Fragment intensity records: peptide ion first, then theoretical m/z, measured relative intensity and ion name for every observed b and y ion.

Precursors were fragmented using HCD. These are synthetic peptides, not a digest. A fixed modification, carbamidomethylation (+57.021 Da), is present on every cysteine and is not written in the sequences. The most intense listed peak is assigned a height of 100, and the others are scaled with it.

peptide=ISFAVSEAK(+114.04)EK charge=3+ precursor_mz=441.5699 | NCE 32
m/z 147.1128 (I 9) <y1> / m/z 201.1234 (I 20) <b2> / m/z 276.1554 (I 14) <y2> / m/z 295.1689 (I 2) <y4 2+> /
m/z 348.1918 (I 14) <b3> / m/z 403.2061 (I 3) <y6 2+> / m/z 419.2289 (I 18) <b4> / m/z 452.7404 (I 2) <y7 2+> /
m/z 518.2933 (I 54) <y3> / m/z 589.3304 (I 68) <y4> / m/z 718.3730 (I 30) <y5> / m/z 805.4050 (I 100) <y6> /
m/z 904.4734 (I 33) <y7> / m/z 975.5106 (I 30) <y8>

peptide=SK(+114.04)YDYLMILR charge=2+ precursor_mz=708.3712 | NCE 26
m/z 175.1190 (I 7) <y1> / m/z 288.2030 (I 11) <y2> / m/z 330.1772 (I 34) <b2> / m/z 401.2871 (I 12) <y3> /
m/z 493.2405 (I 18) <b3> / m/z 532.3276 (I 10) <y4> / m/z 608.2675 (I 8) <b4> / m/z 645.4116 (I 12) <y5> /
m/z 664.8552 (I 14) <y9 2+> / m/z 771.3308 (I 6) <b5> / m/z 808.4750 (I 13) <y6> / m/z 884.4149 (I 4) <b6> /
m/z 923.5019 (I 35) <y7> / m/z 1015.4553 (I 6) <b7> / m/z 1086.5652 (I 100) <y8> / m/z 1128.5394 (I 7) <b8> /
m/z 1241.6234 (I 6) <b9>

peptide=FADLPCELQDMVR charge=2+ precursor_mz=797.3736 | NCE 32
m/z 175.1190 (I 10) <y1> / m/z 219.1128 (I 16) <b2> / m/z 274.1874 (I 2) <y2> / m/z 334.1397 (I 81) <b3> /
m/z 405.2278 (I 10) <y3> / m/z 447.2238 (I 2) <b4> / m/z 520.2548 (I 4) <y4> / m/z 525.7390 (I 3) <y8 2+> /
m/z 574.2654 (I 40) <y9 2+> / m/z 630.8074 (I 3) <y10 2+> / m/z 648.3134 (I 7) <y5> / m/z 761.3975 (I 11) <y6> /
m/z 890.4400 (I 10) <y7> / m/z 1050.4707 (I 18) <y8> / m/z 1147.5234 (I 100) <y9> / m/z 1260.6075 (I 4) <y10> /
m/z 1375.6344 (I 6) <y11>

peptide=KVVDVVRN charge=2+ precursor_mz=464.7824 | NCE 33
m/z 228.1707 (I 7) <b2> / m/z 289.1619 (I 3) <y2> / m/z 327.2391 (I 3) <b3> / m/z 388.2303 (I 5) <y3> /
m/z 398.7556 (I 1) <b7 2+> / m/z 442.2660 (I 2) <b4> / m/z 487.2987 (I 26) <y4> / m/z 541.3344 (I 1) <b5> /
m/z 602.3256 (I 34) <y5> / m/z 701.3940 (I 100) <y6> / m/z 800.4625 (I 46) <y7>

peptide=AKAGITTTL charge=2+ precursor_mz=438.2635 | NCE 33
m/z 132.1019 (I 100) <y1> / m/z 200.1394 (I 30) <b2> / m/z 233.1496 (I 87) <y2> / m/z 271.1765 (I 7) <b3> /
m/z 271.6685 (I 3) <b6 2+> / m/z 328.1979 (I 9) <b4> / m/z 334.1973 (I 3) <y3> / m/z 435.2449 (I 1) <y4> /
m/z 441.2820 (I 24) <b5> / m/z 542.3297 (I 19) <b6> / m/z 643.3774 (I 19) <b7> / m/z 744.4250 (I 12) <b8> /
m/z 804.4825 (I 3) <y8>

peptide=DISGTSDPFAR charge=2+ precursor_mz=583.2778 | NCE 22
m/z 175.1190 (I 3) <y1> / m/z 229.1183 (I 73) <b2> / m/z 246.1561 (I 2) <y2> / m/z 316.1503 (I 22) <b3> /
m/z 373.1718 (I 4) <b4> / m/z 397.1956 (I 5) <y7 2+> / m/z 469.2223 (I 47) <y9 2+> / m/z 474.2195 (I 12) <b5> /
m/z 490.2773 (I 34) <y4> / m/z 525.7643 (I 2) <y10 2+> / m/z 561.2515 (I 2) <b6> / m/z 605.3042 (I 13) <y5> /
m/z 676.2784 (I 4) <b7> / m/z 692.3362 (I 33) <y6> / m/z 793.3839 (I 14) <y7> / m/z 850.4053 (I 33) <y8> /
m/z 937.4374 (I 100) <y9>

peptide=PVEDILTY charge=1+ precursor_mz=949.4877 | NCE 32
m/z 197.1284 (I 19) <b2> / m/z 283.1288 (I 2) <y2> / m/z 326.1711 (I 21) <b3> / m/z 441.1980 (I 100) <b4> /
m/z 554.2820 (I 33) <b5> / m/z 667.3661 (I 8) <b6> / m/z 768.4138 (I 3) <b7>

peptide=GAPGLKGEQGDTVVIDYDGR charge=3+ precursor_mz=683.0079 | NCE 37
m/z 129.0659 (I 6) <b2> / m/z 175.1190 (I 10) <y1> / m/z 226.1186 (I 3) <b3> / m/z 232.1404 (I 90) <y2> /
m/z 283.1401 (I 4) <b4> / m/z 347.1674 (I 9) <y3> / m/z 355.6952 (I 3) <b8 2+> / m/z 419.2087 (I 2) <y7 2+> /
m/z 505.7487 (I 1) <b11 2+> / m/z 510.2307 (I 69) <y4> / m/z 519.2667 (I 9) <y9 2+> / m/z 524.3191 (I 2) <b6> /
m/z 556.2725 (I 8) <b12 2+> / m/z 581.3406 (I 2) <b7> / m/z 605.2910 (I 1) <y11 2+> / m/z 625.2576 (I 66) <y5> /
m/z 710.3832 (I 18) <b8> / m/z 738.3417 (I 100) <y6> / m/z 826.3997 (I 2) <y15 2+> / m/z 837.4101 (I 97) <y7> /
m/z 895.4632 (I 4) <b10> / m/z 936.4785 (I 17) <y8> / m/z 1010.4902 (I 8) <b11> / m/z 1037.5262 (I 8) <y9> /
m/z 1111.5378 (I 9) <b12> / m/z 1209.5746 (I 3) <y11> / m/z 1210.6062 (I 5) <b13> / m/z 1523.6973 (I 1) <y14>

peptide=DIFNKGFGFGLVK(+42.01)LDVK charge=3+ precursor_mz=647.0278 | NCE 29
m/z 147.1128 (I 17) <y1> / m/z 229.1183 (I 33) <b2> / m/z 246.1812 (I 45) <y2> / m/z 322.7025 (I 4) <y5 2+> /
m/z 361.2082 (I 18) <y3> / m/z 372.2367 (I 23) <y6 2+> / m/z 376.1867 (I 5) <b3> / m/z 428.7787 (I 8) <y7 2+> /
m/z 457.2895 (I 4) <y8 2+> / m/z 474.2922 (I 29) <y4> / m/z 490.2296 (I 2) <b4> / m/z 530.8237 (I 2) <y9 2+> /
m/z 542.2665 (I 3) <b10 2+> / m/z 618.3246 (I 1) <b5> / m/z 644.3978 (I 83) <y5> / m/z 675.3461 (I 5) <b6> /
m/z 725.4268 (I 15) <y13 2+> / m/z 733.3956 (I 1) <b13 2+> / m/z 743.4662 (I 100) <y6> / m/z 782.4483 (I 13) <y14 2+> /
m/z 822.4145 (I 10) <b7> / m/z 855.9825 (I 71) <y15 2+> / m/z 879.4359 (I 18) <b8> / m/z 913.5717 (I 47) <y8> /
m/z 1026.5044 (I 3) <b9> / m/z 1060.6401 (I 8) <y9> / m/z 1083.5258 (I 24) <b10> / m/z 1117.6616 (I 13) <y10> /
m/z 1196.6099 (I 9) <b11> / m/z 1264.7300 (I 5) <y11> / m/z 1295.6783 (I 3) <b12> / m/z 1321.7515 (I 11) <y12> /
m/z 1465.7838 (I 5) <b13>

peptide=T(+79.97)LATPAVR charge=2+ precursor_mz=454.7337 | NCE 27
m/z 175.1190 (I 5) <y1> / m/z 221.6423 (I 4) <y4 2+> / m/z 272.1661 (I 5) <y5 2+> / m/z 295.1053 (I 6) <b2> /
m/z 345.2245 (I 1) <y3> / m/z 364.2267 (I 4) <y7 2+> / m/z 366.1425 (I 4) <b3> / m/z 442.2773 (I 52) <y4> /
m/z 543.3250 (I 100) <y5> / m/z 614.3621 (I 91) <y6> / m/z 727.4461 (I 37) <y7>

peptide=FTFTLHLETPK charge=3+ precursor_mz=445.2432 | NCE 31
m/z 147.1128 (I 64) <y1> / m/z 244.1656 (I 99) <y2> / m/z 249.1234 (I 73) <b2> / m/z 345.2133 (I 29) <y3> /
m/z 362.7030 (I 61) <y6 2+> / m/z 419.2451 (I 44) <y7 2+> / m/z 469.7689 (I 60) <y8 2+> / m/z 474.2558 (I 9) <y4> /
m/z 543.3031 (I 100) <y9 2+> / m/z 587.3399 (I 57) <y5> / m/z 593.8270 (I 71) <y10 2+> / m/z 724.3988 (I 85) <y6> /
m/z 837.4828 (I 50) <y7> / m/z 938.5306 (I 53) <y8>